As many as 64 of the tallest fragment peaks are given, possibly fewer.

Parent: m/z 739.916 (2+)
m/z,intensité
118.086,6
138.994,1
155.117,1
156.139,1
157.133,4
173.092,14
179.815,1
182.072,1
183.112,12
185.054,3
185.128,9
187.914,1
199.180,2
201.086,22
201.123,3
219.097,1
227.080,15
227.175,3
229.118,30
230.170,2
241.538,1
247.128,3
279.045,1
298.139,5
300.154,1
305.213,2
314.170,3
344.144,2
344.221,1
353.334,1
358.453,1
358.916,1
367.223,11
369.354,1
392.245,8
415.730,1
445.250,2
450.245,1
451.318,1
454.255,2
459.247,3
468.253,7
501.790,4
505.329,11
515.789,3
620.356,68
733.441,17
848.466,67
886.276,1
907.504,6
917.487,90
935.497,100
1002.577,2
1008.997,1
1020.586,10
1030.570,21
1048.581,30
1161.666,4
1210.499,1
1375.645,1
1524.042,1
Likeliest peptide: [+304.2071]-SLDLDSIIAEV (0.99)
Modified residues: a TMTpro tag on the N-terminus; Chemical formula: C59[13C]7H112N12[15N]2O23; Bonds covered: 10 of 10; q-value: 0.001
Peak identities: {"y1": 118.086, "y2": 247.128, "b1": 392.245, "b2": 505.329, "b3": 620.356, "b4": 733.441, "b5": 848.466, "b6": 935.497, "b7": 1048.581, "b8": 1161.666, "y2-H2O": 229.118, "y3-H2O": 300.154, "b6-H2O": 917.487, "b7-H2O": 1030.570, "a6": 907.504, "a7": 1020.586, "internal-IA-CO": 157.133, "internal-AE-CO": 173.092, "internal-SI-H2O": 183.112, "internal-IA": 185.128, "internal-II-CO": 199.180, "internal-AE": 201.086, "internal-SI": 201.123, "internal-II": 227.175, "internal-IAE": 314.170, "internal-DLD": 344.144, "tag ion": 305.213}

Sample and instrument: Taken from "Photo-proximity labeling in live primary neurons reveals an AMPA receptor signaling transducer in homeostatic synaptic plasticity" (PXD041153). Biological source: Rattus norvegicus. The sample: material: primary neurons. Digestion was done with trypsin. What were the spectra measured on? Orbitrap Exploris 480. Charge deconvolution was applied to those fragments whose charge was readable.